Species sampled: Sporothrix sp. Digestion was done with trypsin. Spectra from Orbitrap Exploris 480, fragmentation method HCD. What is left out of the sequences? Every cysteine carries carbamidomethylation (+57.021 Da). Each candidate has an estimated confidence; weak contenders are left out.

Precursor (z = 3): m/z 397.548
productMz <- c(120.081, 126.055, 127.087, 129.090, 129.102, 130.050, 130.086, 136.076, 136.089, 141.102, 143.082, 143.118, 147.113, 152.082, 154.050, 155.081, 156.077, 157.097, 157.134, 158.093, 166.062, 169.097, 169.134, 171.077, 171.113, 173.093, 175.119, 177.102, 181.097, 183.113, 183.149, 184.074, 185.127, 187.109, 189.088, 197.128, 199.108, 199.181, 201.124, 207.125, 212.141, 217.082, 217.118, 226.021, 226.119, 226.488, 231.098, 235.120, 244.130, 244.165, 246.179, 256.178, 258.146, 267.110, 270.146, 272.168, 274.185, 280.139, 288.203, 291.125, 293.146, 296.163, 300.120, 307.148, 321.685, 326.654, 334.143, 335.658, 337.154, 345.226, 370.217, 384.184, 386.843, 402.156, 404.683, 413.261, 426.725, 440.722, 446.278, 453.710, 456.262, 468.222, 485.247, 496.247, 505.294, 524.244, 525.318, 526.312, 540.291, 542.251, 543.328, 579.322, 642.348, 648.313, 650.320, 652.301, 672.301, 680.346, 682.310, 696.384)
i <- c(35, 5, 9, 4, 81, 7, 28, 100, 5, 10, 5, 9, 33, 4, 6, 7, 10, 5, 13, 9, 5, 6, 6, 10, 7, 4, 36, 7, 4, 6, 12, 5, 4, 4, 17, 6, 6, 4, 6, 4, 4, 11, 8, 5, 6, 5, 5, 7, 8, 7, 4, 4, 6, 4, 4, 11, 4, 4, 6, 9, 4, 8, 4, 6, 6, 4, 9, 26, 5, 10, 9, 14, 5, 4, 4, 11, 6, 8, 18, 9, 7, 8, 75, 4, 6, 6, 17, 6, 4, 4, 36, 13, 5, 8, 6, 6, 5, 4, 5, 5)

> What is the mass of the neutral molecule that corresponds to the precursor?
Using (m/z − 1.00728) × 3, the mass is 1189.622 Da.

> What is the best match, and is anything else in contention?
RVNDYPTAVR - 0.99

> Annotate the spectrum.
m/z 120.081: b(2)-NH3++
m/z 136.076: immonium Y
m/z 158.093: y(1)-NH3
m/z 175.119: y(1)
m/z 177.102: b(3)-NH3++
m/z 256.178: b(2)
m/z 270.146: internal PTA
m/z 272.168: y(5)++
m/z 274.185: y(2)
m/z 345.226: y(3)
m/z 370.217: b(3)
m/z 446.278: y(4)
m/z 468.222: b(4)-NH3
m/z 485.247: b(4)
m/z 525.318: y(5)-H2O
m/z 543.328: y(5)
m/z 648.313: b(5)

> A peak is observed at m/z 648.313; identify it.
m/z 648.313 is b(5): the first 5 residues (RVNDY), charge 1+.

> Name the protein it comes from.
Cytochrome c oxidase subunit 6, mitochondrial (COX6, A0ABP0APT6, Sporothrix eucalyptigena), residues 98 to 107 (shared; other genes: 1).

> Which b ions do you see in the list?
b2, b3, b4 and b5.

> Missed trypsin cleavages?
It contains 1, located after R1.